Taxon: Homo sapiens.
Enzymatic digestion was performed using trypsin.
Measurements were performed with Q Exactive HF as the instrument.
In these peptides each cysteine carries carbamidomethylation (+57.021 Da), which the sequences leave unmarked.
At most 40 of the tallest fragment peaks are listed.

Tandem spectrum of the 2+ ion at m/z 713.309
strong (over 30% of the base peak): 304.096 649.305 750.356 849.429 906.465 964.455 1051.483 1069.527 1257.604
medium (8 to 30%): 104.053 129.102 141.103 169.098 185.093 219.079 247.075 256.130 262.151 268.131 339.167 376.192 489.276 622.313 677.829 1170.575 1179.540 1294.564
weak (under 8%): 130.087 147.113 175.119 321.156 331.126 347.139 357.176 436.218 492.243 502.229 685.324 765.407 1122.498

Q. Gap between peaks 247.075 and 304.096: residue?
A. Gap 57.021: glycine (G), residue mass 57.021.

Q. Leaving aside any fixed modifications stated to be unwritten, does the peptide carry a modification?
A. Yes. Mods: deamidation on N6.

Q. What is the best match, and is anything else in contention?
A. MDGASN[Deamidated]VTCINSR
Match probability: 99%
Runners-up: n/a

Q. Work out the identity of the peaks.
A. 175.119 (y1), 262.151 (y2), 376.192 (y3), 489.276 (y4), 649.305 (y5), 750.356 (y6), 849.429 (y7), 964.455 (y8), 1051.483 (y9), 1179.540 (y11), 1294.564 (y12), 247.075 (b2), 304.096 (b3), 219.079 (a2), 331.126 (internal DGAS), 104.053 (imm M)

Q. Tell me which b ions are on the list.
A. b2 and b3.

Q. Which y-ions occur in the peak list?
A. y1, y2, y3, y4, y5, y6, y7, y8, y9, y11 and y12.

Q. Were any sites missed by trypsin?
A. No missed sites.

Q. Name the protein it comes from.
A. Complement factor H (CFH, P08603), residues 1024 to 1036.